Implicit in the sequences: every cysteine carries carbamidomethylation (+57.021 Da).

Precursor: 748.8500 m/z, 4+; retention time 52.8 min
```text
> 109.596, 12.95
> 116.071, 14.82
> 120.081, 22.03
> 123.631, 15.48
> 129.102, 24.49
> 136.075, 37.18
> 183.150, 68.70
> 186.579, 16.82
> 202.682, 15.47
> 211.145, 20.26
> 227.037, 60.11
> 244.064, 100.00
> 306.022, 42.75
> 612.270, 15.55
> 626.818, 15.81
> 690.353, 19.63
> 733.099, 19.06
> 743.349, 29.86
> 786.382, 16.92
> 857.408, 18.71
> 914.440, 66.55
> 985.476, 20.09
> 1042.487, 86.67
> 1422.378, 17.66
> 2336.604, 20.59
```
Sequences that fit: unidentified
Precursor neutral mass: 2991.371 Da

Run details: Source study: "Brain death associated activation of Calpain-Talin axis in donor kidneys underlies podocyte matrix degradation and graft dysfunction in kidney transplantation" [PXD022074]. Material from Homo sapiens was analysed. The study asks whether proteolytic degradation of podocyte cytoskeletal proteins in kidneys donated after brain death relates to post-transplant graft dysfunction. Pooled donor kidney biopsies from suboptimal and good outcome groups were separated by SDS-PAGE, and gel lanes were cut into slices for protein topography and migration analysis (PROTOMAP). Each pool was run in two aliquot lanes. Sample details: run type: fraction series; material: kidney cortex biopsy, pooled; fraction: gel slice 03. Proteolytic enzyme: trypsin. The experiment used Q Exactive HF as its mass spectrometer.